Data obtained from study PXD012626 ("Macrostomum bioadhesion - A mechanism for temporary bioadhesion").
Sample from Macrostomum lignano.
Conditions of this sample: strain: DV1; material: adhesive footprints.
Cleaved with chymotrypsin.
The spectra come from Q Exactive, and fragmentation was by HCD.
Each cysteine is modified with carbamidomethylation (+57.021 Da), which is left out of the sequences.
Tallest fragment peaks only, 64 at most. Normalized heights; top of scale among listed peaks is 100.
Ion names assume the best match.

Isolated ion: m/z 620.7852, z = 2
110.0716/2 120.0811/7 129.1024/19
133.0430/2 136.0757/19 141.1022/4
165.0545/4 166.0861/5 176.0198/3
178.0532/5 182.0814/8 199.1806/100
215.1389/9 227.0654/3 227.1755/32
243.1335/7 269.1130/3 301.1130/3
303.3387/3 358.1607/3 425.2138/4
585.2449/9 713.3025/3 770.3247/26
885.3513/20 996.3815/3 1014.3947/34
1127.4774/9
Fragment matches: y(1) +Y 182.0814; y(2) +S 269.1130; y(3) +R 425.2138; y(4) +C 585.2449; y(5) +Q 713.3025; y(6) +G 770.3247; y(7) +D 885.3513; y(8) +E 1014.3947; y(9) +L 1127.4774; b(2) +IL 227.1755; y(8)-H2O 996.3815; a(2) 199.1806; internal LE-CO 215.1389; internal LE 243.1335; internal DGQ 301.1130; internal LED 358.1607; immonium C(cam) 133.0430; immonium Y 136.0757
Proposed peptide: ILEDGQCRSY
Match confidence: 0.99
PTMs: only the fixed ones; Elemental formula: C51H81N15O19S; Theoretical neutral mass: 1239.5554 Da; Error: +0.4 ppm; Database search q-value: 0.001; Observed mass: 1239.556 Da; Order taken from the database: none